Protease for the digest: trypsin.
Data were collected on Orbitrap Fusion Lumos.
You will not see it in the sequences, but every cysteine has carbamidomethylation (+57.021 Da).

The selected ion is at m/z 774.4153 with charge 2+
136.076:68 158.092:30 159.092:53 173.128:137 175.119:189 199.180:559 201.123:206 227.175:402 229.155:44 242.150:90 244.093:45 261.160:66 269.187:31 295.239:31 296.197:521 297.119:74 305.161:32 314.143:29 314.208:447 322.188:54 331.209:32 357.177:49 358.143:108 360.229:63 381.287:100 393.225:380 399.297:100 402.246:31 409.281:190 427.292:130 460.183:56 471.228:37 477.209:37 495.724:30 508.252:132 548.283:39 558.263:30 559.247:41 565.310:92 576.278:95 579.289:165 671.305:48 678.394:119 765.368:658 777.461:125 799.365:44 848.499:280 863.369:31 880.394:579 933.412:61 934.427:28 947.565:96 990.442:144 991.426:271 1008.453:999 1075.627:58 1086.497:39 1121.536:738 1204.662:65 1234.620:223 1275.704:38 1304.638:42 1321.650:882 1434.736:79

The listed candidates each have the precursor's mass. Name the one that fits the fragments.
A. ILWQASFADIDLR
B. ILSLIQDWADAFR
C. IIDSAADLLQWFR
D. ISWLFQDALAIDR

The answer is B.

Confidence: 99%
Peak labels: 175.119 (y1), 322.188 (y2), 393.225 (y3), 508.252 (y4), 579.289 (y5), 765.368 (y6), 880.394 (y7), 1008.453 (y8), 1121.536 (y9), 1234.620 (y10), 1321.650 (y11), 1434.736 (y12), 227.175 (b2), 314.208 (b3), 427.292 (b4), 158.092 (y1-NH3), 305.161 (y2-NH3), 863.369 (y7-NH3), 990.442 (y8-H2O), 991.426 (y8-NH3), 495.724 (y8-H2O++), 1304.638 (y11-NH3), 296.197 (b3-H2O), 409.281 (b4-H2O), 199.180 (a2), 399.297 (a4), 173.128 (LS-CO internal), 201.123 (LS internal), 242.150 (IQ internal), 244.093 (QD internal), 357.177 (IQD internal), 159.092 (imm. W)
Probable co-eluting peptide: QGQYVPMEIAEQVAVIYAGVR [z=3] - 314.143 (b3), 331.209 (y3), 402.246 (y4), 477.209 (b4), 565.310 (y5), 576.278 (b5), 678.394 (y6), 777.461 (y7), 848.499 (y8), 933.412 (b8), 947.565 (y9), 1075.627 (y10), 1204.662 (y11), 1275.704 (y12)